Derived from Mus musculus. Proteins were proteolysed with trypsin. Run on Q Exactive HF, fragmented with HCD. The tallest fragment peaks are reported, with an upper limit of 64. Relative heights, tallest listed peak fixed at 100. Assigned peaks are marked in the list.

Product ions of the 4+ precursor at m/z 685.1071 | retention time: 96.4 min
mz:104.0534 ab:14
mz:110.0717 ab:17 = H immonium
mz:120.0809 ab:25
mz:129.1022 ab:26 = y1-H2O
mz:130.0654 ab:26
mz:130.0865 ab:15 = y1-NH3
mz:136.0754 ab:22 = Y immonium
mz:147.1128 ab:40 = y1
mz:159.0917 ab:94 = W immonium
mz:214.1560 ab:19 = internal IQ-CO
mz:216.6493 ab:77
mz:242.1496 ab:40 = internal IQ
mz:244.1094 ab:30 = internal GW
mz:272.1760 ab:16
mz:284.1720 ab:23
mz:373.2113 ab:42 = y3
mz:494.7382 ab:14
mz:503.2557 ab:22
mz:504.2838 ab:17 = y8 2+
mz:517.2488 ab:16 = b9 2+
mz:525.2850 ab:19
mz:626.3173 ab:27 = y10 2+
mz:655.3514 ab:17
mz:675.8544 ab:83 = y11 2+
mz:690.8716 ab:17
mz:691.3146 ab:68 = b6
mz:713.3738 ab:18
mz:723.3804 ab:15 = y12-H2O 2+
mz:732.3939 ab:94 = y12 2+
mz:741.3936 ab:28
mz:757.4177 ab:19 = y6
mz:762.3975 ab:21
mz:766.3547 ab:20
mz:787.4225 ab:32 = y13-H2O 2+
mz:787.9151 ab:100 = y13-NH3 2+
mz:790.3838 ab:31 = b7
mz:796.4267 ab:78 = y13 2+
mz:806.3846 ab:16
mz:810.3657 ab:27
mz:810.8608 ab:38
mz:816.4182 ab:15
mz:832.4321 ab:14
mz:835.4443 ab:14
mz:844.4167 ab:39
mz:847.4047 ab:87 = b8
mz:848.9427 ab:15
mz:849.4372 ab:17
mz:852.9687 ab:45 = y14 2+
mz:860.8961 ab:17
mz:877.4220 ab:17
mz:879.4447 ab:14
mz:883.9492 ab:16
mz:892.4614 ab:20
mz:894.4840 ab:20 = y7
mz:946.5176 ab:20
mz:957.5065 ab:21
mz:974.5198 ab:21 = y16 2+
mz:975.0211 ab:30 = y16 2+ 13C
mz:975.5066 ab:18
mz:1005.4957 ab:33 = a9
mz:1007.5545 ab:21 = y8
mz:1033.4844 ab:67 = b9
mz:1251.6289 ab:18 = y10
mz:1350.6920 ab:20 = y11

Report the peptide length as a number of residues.
23 residues in total.

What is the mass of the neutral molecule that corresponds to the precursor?
2736.399 Da. Working: subtract the proton mass 1.00728 from the m/z, then multiply by 4.

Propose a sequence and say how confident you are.
- GYRDAQVGWIQIVEDLHERVPEK (99%)